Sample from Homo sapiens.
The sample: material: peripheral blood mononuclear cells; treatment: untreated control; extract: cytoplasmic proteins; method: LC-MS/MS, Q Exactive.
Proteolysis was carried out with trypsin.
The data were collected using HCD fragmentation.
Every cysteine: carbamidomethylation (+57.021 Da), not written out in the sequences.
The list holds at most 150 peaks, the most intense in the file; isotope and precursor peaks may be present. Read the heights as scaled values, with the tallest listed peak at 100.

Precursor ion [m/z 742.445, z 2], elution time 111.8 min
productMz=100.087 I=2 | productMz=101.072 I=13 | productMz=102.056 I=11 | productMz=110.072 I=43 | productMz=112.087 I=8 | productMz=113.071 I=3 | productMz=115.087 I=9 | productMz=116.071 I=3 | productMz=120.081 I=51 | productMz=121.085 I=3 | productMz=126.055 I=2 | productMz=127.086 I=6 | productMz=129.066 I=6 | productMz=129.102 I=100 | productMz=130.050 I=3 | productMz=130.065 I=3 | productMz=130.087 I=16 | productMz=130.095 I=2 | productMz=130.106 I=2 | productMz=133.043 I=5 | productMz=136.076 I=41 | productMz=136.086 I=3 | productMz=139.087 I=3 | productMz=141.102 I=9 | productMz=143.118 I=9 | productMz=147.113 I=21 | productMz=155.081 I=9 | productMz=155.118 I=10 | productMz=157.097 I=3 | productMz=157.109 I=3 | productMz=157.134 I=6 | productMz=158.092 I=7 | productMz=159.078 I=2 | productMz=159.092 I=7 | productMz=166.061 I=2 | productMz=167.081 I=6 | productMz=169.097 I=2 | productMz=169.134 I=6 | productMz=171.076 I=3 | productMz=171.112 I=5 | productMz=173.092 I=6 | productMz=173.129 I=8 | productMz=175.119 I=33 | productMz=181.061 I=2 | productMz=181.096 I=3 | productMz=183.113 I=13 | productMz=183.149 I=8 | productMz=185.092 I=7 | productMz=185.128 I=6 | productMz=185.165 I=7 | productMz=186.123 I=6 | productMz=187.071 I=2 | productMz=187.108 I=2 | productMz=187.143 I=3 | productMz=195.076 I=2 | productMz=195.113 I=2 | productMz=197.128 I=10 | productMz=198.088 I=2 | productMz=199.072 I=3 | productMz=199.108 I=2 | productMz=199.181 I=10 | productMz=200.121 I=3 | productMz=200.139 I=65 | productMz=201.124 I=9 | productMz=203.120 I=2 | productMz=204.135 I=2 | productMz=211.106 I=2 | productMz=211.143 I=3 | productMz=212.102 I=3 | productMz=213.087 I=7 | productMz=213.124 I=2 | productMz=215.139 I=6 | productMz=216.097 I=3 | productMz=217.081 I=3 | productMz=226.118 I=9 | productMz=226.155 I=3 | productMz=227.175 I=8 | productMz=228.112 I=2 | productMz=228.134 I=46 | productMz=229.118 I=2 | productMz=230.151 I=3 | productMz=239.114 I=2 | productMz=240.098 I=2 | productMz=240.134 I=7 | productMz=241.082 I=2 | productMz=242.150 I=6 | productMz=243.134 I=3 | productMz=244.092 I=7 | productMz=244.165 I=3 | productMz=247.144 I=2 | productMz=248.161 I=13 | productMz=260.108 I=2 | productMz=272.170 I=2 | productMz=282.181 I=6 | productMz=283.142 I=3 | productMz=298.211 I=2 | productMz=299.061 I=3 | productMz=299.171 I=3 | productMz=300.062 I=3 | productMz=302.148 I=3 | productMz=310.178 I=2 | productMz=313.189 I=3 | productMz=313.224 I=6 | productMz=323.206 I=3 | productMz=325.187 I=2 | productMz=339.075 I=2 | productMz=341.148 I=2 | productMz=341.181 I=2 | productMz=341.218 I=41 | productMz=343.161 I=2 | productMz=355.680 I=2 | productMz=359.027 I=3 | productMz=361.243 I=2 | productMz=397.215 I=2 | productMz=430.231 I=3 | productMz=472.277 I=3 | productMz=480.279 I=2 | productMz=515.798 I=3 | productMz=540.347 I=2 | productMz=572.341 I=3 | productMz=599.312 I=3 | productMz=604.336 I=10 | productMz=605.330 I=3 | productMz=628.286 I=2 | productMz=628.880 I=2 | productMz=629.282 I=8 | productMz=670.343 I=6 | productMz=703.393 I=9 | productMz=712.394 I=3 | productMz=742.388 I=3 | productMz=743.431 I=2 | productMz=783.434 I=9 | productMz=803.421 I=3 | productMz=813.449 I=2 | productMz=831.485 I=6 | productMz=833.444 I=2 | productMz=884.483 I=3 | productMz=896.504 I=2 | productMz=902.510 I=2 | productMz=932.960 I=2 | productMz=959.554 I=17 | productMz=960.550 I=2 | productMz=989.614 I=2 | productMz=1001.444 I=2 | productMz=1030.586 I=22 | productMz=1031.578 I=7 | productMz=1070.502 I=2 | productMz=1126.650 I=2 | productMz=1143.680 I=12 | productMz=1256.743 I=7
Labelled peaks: 147.113: y1 | 248.161: y2 | 361.243: y3 | 604.336: y5 | 703.393: y6 | 831.485: y7 | 959.554: y9 | 480.279: y9++ | 1030.586: y10 | 515.798: y10++ | 1143.680: y11 | 572.341: y11++ | 628.880: y12++ | 228.134: b2 | 341.218: b3 | 129.102: y1-H2O | 130.087: y1-NH3 | 230.151: y2-H2O | 472.277: y4-H2O | 1126.650: y11-NH3 | 211.106: b2-NH3 | 323.206: b3-H2O | 200.139: a2 | 313.224: a3 | 242.150: internal LAG | 298.211: internal LLA | 313.189: internal LAGA | 343.161: internal VNE | 102.056: Imm-E | 960.550: y9 isotope
Ranking:
* NLLLAGAKVNELTK 99%
Modified residues: none | Share of listed intensity explained: 40% | Bond coverage: 10 of 13 | Source protein: Rabankyrin-5 (ANKFY1, Q9P2R3) | Order taken from the database: N1-L2, G6-A7, N10-E11